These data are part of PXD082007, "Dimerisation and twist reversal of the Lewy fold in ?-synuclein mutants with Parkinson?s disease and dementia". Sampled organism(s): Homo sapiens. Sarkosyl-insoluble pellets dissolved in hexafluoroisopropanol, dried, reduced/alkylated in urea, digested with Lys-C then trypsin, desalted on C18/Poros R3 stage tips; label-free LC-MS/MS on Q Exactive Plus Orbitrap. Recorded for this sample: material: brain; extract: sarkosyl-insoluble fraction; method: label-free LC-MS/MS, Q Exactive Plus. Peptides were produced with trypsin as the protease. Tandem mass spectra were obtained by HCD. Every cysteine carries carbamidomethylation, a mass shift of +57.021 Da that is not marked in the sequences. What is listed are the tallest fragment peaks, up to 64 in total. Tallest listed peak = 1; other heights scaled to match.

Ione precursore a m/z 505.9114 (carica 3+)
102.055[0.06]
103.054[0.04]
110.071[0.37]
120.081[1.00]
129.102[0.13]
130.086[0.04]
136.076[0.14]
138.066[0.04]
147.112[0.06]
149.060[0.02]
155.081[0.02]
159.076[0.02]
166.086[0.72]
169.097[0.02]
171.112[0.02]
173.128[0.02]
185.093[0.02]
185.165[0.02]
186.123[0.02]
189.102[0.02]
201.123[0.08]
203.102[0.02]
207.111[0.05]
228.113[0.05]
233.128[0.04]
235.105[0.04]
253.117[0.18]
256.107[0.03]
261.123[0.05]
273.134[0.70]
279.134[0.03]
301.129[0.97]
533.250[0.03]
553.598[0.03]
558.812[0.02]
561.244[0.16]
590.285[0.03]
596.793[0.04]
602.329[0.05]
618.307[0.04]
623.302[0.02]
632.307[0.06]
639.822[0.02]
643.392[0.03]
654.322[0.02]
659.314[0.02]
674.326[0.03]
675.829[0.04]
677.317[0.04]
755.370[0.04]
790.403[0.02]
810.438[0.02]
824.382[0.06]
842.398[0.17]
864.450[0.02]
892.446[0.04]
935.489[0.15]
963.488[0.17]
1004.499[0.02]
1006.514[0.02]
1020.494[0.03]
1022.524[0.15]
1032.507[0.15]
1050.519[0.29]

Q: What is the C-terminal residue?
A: Phenylalanine, written F.

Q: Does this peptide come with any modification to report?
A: Modifications to report: none.

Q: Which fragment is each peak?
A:
immonium H 110.071
immonium F 120.081
immonium Y 136.076
int. SA 159.076
y1 166.086
int. IS-CO 173.128
int. IS 201.123
int. YP-CO 233.128
y2-H2O 235.105
y2 253.117
int. YP 261.123
a2 273.134
b2 301.129
a4 533.250
b4 561.244
b10^2 596.793
b11-H2O^2 623.302
b11^2 632.307
y6 654.322
b5 674.326
b12^2 675.829
y7 755.370
y8-H2O 824.382
y8 842.398

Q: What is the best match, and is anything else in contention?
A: {"HYPYISTRSSASF": "confident, 99%"}

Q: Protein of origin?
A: Syntaxin-binding protein 1 (STXBP1, P61764), residues 498 to 510.

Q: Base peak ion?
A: m/z 120.081 is identified as immonium F, representing the immonium ion of phenylalanine.